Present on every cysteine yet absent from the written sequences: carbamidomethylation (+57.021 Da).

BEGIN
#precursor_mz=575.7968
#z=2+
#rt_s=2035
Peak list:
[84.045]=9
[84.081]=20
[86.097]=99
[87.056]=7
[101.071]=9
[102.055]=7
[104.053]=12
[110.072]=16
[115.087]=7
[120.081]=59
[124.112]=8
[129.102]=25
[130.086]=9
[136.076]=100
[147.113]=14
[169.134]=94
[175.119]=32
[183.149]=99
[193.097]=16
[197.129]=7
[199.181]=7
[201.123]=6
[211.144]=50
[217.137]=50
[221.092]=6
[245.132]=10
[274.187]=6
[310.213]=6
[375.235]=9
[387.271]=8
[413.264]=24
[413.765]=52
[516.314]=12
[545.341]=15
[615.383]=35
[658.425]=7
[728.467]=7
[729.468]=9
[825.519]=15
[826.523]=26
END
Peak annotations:
175.119 y1 +R
274.187 y2 +V
375.235 y3 +T
545.341 y5 +GI
658.425 y6 +L
86.097 immonium L/I
87.056 immonium N
136.076 immonium Y
ID: [Carbamyl]-GYNDLGITVR
Posterior probability: 50%
Also possible: anything else (50%)
Neutral mass: 1149.579 Da

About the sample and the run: Sample from Vibrio anguillarum. Proteolysis was carried out with trypsin. Mass spectrometer Q Exactive, fragmentation HCD.